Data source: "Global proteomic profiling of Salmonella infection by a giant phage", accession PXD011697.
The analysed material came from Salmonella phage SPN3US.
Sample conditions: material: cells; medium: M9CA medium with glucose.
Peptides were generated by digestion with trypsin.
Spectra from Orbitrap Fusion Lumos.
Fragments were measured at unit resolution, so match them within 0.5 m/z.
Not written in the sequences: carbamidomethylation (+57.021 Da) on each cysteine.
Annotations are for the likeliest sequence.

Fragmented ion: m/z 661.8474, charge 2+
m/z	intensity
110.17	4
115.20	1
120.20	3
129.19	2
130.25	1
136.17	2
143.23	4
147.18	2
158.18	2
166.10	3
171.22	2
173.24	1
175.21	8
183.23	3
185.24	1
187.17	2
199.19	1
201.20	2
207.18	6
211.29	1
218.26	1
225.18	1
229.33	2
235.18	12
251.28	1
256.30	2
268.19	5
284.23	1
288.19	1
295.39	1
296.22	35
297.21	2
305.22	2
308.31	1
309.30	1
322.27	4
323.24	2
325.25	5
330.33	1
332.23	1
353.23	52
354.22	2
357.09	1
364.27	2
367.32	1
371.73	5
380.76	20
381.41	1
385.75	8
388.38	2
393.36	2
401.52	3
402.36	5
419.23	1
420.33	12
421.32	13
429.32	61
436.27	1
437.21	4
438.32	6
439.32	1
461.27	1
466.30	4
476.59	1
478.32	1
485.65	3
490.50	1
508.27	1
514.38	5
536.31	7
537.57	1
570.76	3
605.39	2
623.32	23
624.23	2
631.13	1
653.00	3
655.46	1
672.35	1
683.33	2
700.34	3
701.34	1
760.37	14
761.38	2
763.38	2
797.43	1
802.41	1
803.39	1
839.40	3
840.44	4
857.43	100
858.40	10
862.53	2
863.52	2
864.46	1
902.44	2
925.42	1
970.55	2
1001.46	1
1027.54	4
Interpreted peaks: 857.43 = y7, 429.32 = y7++, 353.23 = b4, 296.22 = b3, 623.32 = y5, 380.76 = y6++, 760.37 = y6, 421.32 = y3, 420.33 = y7-H2O++, 858.40 = y7 iso1, 175.21 = y1, 536.31 = y4, 438.32 = a5, 268.19 = a3, 325.25 = a4, 514.38 = y9++, 1027.54 = y9, 110.17 = imm H, 840.44 = y7-NH3, 322.27 = y2, 466.30 = b5, 183.23 = b2, 166.10 = b2-NH3, 120.20 = imm F, 653.00 = precursor-H2O++, 700.34 = b7, 839.40 = y7-H2O, 761.38 = y6 iso1, 970.55 = y8, 902.44 = b9, 354.22 = b4 iso1, 605.39 = y5-H2O, 305.22 = y2-NH3, 624.23 = y5 iso1, 701.34 = b7 iso1
Top candidate: [Glu->pyro-Glu]-EALGLPHSDVFR
Confidence in the match: leaning
Measured neutral mass: 1321.680 Da